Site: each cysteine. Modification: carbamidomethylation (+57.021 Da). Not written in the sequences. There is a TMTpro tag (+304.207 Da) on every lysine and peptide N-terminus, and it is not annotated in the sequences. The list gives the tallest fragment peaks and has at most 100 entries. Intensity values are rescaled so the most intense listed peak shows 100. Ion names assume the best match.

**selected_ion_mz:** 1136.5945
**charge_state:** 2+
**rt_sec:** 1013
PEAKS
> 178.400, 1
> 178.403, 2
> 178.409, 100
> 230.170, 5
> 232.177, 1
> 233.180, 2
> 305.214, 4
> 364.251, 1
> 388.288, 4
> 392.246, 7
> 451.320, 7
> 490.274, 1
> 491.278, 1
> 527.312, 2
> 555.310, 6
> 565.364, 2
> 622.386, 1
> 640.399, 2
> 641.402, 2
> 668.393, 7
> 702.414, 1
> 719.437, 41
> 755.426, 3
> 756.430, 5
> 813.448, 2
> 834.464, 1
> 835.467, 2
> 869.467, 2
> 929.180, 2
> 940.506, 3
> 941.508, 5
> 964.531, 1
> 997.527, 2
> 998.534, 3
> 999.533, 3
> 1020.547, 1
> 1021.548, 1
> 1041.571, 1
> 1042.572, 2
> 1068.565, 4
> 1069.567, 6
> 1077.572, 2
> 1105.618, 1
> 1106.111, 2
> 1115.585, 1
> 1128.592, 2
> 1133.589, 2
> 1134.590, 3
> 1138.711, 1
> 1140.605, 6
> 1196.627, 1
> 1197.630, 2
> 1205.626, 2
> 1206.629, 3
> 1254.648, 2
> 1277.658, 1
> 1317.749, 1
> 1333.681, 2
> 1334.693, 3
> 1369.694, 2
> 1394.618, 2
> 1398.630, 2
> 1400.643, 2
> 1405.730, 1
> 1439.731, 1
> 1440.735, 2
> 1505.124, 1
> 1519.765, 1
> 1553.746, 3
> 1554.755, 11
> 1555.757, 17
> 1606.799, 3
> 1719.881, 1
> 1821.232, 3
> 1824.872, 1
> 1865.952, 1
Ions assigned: y1 (451.320), y2 (565.364), y3 (622.386), y4 (719.437), y5 (834.464), y10 (1133.589), b1 (392.246), b2 (555.310), b3 (668.393), b4 (755.426), b6 (869.467), b7 (940.506), b8 (997.527), b9 (1068.565), b11 (1196.627), b16 (1553.746), y4-17 (702.414), y10-18 (1115.585), a1 (364.251), a2 (527.312), a3 (640.399), intact tag (305.214), y10 isotope (1134.590)
Hits:
1. SYLSGGAGAAGGGGADPGNK, 99%
Modifications: only the fixed ones
Molecular formula: C84[13C]14H156N24[15N]4O33
Calculated monoisotopic mass: 2271.1741 Da
Precursor error: +0.2 ppm
Share of listed intensity explained: 31%
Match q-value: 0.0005
From protein: Transcriptional repressor protein YY1 (YY1, P25490)
Taxon: Homo sapiens
Observed mass: 2271.174 Da
Order not fixed by the main ion series: G12-A15

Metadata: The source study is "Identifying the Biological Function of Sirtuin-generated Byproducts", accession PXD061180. Organism(s): Homo sapiens. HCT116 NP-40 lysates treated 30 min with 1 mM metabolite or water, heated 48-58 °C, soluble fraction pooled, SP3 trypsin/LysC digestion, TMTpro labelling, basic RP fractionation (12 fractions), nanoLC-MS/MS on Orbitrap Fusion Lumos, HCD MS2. The proteins were cleaved with trypsin. Instrument = Orbitrap Fusion Lumos; fragmentation = HCD.